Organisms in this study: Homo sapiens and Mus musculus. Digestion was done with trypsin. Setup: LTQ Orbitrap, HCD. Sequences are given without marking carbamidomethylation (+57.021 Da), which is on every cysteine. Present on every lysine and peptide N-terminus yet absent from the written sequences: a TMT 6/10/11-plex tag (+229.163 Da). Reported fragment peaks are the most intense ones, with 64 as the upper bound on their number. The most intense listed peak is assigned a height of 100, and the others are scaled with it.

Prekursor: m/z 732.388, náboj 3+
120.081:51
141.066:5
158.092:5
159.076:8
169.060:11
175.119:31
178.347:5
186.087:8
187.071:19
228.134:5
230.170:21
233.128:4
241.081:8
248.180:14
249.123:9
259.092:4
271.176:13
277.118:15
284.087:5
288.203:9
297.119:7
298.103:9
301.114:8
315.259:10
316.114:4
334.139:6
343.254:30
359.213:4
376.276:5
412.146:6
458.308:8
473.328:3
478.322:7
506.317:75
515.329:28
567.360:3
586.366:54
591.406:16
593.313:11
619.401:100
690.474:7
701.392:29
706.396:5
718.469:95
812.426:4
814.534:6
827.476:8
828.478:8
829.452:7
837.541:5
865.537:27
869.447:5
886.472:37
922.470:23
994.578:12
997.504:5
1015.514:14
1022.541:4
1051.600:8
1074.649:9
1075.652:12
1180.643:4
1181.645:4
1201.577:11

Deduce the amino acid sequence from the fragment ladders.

From precursor m/z 732.388 and charge 3+, the neutral mass comes to 2194.142 Da.

y ladder from the C-terminus, baseline water + proton = 19.018:
y1 175.119: +156.101 = R
y2 288.203: +113.084 = L/I
y4 458.308: +170.105 = a gap that fits A + V, or G + L/I (order open)
y5 515.329: +57.021 = G
y6 586.366: +71.037 = A
y7 701.392: +115.026 = D
y8 829.452: +128.060 = Q
y9 886.472: +57.020 = G
y10 1015.514: +129.042 = E
y? 1201.577: +186.063 = a gap that fits W, or A + D, or E + G (order open)
Gap between the last y ion and the whole peptide (MH+): 993.57 = an open gap

Series: b; read from: N-terminus; start: a proton (1.007):
b1 343.254: +342.247 = L/I with the terminal +229.16
b2 506.317: +163.063 = Y
b3 619.401: +113.084 = L/I
b4 718.469: +99.068 = V
b5 865.537: +147.068 = F
b6 994.578: +129.041 = E
b7 1051.600: +57.022 = G
b8 1180.643: +129.043 = E

The steps fix LYLVFEGEEGQDAG(170.105 Da)LR, where a mass stands for residues that they leave open. Mass does not tell L from I, so L stands for either.

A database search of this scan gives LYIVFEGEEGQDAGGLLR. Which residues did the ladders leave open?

170.105 = GL (calculated 170.106)
The whole peptide comes to 2194.147 Da, against 2194.142 measured.

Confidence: 99%
Assigned peaks: imm F = 120.081, y1-NH3 = 158.092, int EG-CO = 159.076, int EG-H2O = 169.060, y1 = 175.119, int GQ = 186.087, int EG = 187.071, int GGL = 228.134, cleaved tag = 230.170, int EE-H2O = 241.081, int FE-CO = 249.123, int EE = 259.092, y2-NH3 = 271.176, int FE = 277.118, y2 = 288.203, int EGE-H2O = 298.103, int GQD = 301.114, a1 = 315.259, int EGE = 316.114, int FEG = 334.139, b1 = 343.254, y4 = 458.308, a2 = 478.322, b2 = 506.317, y5 = 515.329, y6 = 586.366, a3 = 591.406, b3 = 619.401, a4 = 690.474, y7 = 701.392, b4 = 718.469, y8-NH3 = 812.426, y8 = 829.452, a5 = 837.541, b5 = 865.537, y9-NH3 = 869.447, y9 = 886.472, b6 = 994.578, y10-H2O = 997.504, y10 = 1015.514, b7 = 1051.600, b8 = 1180.643, b8 13C = 1181.645, y12 = 1201.577